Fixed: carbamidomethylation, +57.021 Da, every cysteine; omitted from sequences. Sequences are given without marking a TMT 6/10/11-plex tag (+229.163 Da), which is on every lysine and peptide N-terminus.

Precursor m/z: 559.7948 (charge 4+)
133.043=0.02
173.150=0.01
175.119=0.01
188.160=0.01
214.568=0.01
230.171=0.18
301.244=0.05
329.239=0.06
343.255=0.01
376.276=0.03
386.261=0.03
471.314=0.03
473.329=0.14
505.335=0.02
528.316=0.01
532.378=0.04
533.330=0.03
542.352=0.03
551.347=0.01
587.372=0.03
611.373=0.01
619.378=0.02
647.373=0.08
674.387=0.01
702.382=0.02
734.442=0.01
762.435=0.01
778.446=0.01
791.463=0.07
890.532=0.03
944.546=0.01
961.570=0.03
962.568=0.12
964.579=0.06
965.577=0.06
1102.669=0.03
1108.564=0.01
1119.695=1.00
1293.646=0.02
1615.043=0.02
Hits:
* LQACLQGQSGADMDKR (confidence 90%)
Molecular formula: C86[13C]8H160N26[15N]2O30S2
Theoretical neutral mass: 2235.1506 Da
Precursor error: -0.2 ppm
Cleavages seen: 9 of 15
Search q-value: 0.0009
Measured neutral mass: 2235.150 Da
Assignments:
- imm C(cam), 133.043
- y_1, 175.119
- cleaved tag, 230.171
- b_1, 343.255
- b_2, 471.314
- y_2, 532.378
- b_3, 542.352
- a_4, 674.387
- b_4, 702.382
- y_4, 778.446
- y_8, 1108.564
- y_10, 1293.646

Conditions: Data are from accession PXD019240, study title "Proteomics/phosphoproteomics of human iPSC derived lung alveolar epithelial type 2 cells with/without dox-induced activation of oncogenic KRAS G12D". Organism of origin: Homo sapiens. The peptides come from proteins digested with trypsin. The mass spectrometer was Q Exactive HF-X. The software merged each recognised isotope cluster into one peak at charge 1.